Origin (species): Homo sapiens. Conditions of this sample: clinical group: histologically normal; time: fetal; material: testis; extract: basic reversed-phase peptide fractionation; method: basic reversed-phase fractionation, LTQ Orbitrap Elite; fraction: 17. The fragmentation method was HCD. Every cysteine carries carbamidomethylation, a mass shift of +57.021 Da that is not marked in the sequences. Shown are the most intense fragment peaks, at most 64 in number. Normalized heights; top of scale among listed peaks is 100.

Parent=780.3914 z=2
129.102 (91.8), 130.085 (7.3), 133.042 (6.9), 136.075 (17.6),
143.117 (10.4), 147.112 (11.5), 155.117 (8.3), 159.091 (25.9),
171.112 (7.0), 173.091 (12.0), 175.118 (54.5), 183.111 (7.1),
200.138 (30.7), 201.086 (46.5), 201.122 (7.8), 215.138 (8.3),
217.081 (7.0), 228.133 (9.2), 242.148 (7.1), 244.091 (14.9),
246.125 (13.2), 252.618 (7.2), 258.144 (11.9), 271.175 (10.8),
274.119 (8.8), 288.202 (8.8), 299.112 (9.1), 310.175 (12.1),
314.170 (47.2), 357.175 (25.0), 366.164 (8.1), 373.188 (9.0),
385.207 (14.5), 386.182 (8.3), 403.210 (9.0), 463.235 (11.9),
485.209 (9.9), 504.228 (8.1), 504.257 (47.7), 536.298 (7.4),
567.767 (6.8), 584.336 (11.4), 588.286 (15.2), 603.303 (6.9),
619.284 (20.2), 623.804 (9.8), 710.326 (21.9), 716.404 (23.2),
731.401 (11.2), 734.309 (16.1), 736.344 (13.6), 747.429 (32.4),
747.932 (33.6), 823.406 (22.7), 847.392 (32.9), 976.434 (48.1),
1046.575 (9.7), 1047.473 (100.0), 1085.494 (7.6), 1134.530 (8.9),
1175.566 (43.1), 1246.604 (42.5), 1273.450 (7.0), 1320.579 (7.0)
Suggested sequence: AEIAKAELDDTPMR
Probability: 0.99
Modified residues: none; Elemental formula: C65H110N18O24S; Calculated monoisotopic mass: 1558.7661 Da; Backbone bonds with an ion: 11 of 13; Species: Homo sapiens; Order not shown by the fragments: A1-E2, P12-M13
Marked peaks:
173.091  a(2)
175.118  y(1)
200.138  int. AK
201.086  b(2)
217.081  int. DT
271.175  int. AKA
314.170  b(3)
385.207  b(4)
386.182  y(3)-NH3
403.210  y(3)
504.257  y(4)
584.336  b(6)
588.286  y(10)^2
619.284  y(5)
623.804  y(11)^2
734.309  y(6)
847.392  y(7)
976.434  y(8)
1047.473  y(9)
1175.566  y(10)
1246.604  y(11)